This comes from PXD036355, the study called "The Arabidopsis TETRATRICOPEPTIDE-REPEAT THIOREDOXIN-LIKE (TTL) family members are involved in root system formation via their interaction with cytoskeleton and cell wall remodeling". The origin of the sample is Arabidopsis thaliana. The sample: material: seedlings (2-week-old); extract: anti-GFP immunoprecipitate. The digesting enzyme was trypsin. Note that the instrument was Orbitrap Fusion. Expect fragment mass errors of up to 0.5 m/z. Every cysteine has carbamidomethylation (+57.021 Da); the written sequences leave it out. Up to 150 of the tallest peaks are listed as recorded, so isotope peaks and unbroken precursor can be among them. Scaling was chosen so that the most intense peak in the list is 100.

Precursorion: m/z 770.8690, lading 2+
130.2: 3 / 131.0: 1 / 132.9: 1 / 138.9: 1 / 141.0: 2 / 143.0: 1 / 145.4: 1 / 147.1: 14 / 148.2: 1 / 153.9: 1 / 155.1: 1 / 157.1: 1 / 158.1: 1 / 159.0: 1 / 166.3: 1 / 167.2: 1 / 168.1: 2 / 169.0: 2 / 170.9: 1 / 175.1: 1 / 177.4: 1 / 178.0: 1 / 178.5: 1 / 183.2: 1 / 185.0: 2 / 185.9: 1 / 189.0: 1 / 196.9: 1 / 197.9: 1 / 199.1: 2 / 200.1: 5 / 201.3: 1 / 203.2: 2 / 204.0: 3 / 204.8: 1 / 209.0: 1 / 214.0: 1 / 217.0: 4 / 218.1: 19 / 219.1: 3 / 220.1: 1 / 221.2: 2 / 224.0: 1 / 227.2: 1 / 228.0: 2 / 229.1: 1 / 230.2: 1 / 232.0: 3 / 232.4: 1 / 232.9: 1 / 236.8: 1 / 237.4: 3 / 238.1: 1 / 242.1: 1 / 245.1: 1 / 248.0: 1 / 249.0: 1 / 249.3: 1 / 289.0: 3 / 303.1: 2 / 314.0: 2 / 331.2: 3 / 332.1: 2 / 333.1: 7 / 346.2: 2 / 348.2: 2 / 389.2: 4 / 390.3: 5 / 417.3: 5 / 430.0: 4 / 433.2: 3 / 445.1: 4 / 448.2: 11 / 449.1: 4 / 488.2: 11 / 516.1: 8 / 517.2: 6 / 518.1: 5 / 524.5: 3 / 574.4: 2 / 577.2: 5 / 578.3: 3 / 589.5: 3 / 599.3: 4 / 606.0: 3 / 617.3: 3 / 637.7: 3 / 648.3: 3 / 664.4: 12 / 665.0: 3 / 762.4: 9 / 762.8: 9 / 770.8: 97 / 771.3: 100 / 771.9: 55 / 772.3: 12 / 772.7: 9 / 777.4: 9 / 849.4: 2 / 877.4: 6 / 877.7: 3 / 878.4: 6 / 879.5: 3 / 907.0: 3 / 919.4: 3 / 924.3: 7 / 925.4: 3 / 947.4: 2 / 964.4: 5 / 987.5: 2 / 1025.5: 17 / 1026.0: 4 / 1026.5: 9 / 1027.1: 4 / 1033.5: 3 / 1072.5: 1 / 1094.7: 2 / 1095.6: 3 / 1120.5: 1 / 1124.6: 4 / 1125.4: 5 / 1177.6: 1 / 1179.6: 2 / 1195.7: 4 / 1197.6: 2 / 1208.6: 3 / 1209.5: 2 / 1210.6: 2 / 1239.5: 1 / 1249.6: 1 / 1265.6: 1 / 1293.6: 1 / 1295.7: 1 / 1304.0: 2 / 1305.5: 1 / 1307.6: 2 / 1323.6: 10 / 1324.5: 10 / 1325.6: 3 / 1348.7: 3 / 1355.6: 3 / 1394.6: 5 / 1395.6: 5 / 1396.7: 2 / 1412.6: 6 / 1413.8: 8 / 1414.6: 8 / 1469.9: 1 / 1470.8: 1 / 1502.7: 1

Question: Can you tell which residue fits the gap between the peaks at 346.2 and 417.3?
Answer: With a residue mass of 71.0, alanine (A) matches the gap of 71.1.

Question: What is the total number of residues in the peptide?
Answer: Residues: 14.

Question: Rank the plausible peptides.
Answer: KGCAVTFISEDDAK, 99%

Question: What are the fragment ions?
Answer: 147.1 y1; 168.1 b2-H2O; 200.1 y2-H2O; 218.1 y2; 333.1 y3; 346.2 b3; 417.3 b4; 448.2 y4; 449.1 y4 M+1; 488.2 a5; 516.1 b5; 577.2 y5; 599.3 b6-H2O; 617.3 b6; 664.4 y6; 762.8 p-NH3++; 777.4 y7; 877.4 b8; 924.3 y8; 925.4 y8 M+1; 947.4 b9-NH3; 964.4 b9; 1025.5 y9; 1124.6 y10; 1177.6 y11-H2O; 1195.7 y11; 1208.6 b11; 1209.5 b11 M+1; 1305.5 b12-H2O; 1323.6 b12; 1324.5 b12 M+1; 1355.6 y12; 1394.6 b13; 1395.6 y13-NH3; 1396.7 y13-NH3 M+1; 1412.6 y13

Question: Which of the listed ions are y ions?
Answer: y1, y2, y3, y4, y5, y6, y7, y8, y9, y10, y11, y12 and y13.

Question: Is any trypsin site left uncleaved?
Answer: Missed cleavage count: 1; located after K1.